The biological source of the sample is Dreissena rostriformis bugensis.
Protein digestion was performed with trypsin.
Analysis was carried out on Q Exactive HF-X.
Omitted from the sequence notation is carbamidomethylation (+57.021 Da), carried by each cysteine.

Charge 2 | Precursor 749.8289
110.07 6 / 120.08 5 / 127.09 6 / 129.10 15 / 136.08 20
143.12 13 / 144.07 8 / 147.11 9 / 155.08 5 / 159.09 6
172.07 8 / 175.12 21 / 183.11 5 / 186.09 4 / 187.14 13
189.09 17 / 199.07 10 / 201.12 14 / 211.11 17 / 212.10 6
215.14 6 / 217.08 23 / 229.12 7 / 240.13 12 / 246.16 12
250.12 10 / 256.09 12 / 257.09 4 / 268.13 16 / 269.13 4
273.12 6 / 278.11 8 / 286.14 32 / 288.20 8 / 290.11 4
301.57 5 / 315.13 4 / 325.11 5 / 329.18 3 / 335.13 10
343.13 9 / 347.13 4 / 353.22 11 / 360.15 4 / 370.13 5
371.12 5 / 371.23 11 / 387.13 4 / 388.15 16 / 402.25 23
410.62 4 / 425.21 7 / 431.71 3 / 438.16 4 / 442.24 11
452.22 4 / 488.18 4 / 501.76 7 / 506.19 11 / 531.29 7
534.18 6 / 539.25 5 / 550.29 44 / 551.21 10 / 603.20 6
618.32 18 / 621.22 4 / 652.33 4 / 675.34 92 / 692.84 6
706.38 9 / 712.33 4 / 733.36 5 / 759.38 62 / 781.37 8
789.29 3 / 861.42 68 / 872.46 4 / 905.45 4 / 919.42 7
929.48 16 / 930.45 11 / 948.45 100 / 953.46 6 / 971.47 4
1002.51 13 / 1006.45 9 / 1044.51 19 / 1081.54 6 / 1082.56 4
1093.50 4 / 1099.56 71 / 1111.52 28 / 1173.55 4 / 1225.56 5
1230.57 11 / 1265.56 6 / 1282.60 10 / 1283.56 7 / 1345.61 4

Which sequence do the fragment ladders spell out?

Precursor neutral mass is 1497.643 Da (m/z 749.8289, charge state 2+).

y series, C-terminal residue first, counted from water plus a proton (19.018):
y1 175.12: +156.10 = R
y2 246.16: +71.04 = A
y ion 402.25: +156.09 = a mass that would fit R, or G + V
y ion 531.29: +129.04 = E
y ion 618.32: +87.03 = S
y ion 675.34: +57.02 = G
y ion 861.42: +186.08 = W
y ion 948.45: +87.03 = S
y ion 1111.52: +163.07 = Y
y ion 1225.56: +114.04 = N
Step from the final y ion to the whole peptide (MH+): 273.09 = residues left unassigned

Here is the b series, read from the N-terminus and starting from a proton (1.007):
b2 217.08: +216.07 = a mass that would fit D + T, or E + S
b4 388.15: +171.07 = a mass that would fit G + N
b5 551.21: +163.06 = Y

Between the cleavages of b 217.08 and y 1225.56, by the precursor mass: 57.02 = G

Putting the steps together: [216.07 Da]GNYSWGSE[156.09 Da]AR. This is not a full sequence.

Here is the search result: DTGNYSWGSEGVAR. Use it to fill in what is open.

216.07 Da is DT, whose residues add up to 216.075.
156.09 Da is GV, whose residues add up to 156.090.
The peptide's calculated mass is 1497.648 Da.

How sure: 0.99
Identified fragments:
ion	m/z
y9	948.45
y7	675.34
y8	861.42
int(EGV)	286.14
y10	1111.52
y4	402.25
b2	217.08
y1	175.12
immonium Y	136.08
y6	618.32
a2	189.09
int(EGV-H2O)	268.13
b4	388.15
y2	246.16
b3-H2O	256.09
y9-H2O	930.45
b2-H2O	199.07
int(GNY)	335.13
b5	551.21
int(NY-CO)	250.12
int(GN)	172.07
int(NY)	278.11
y5	531.29
b5-NH3	534.18
int(TGN)	273.12
immonium W	159.09
y12-NH3	1265.56
b4-H2O	370.13
y11	1225.56
b4-NH3	371.12
b6-NH3	621.22
y10-H2O	1093.50
a4	360.15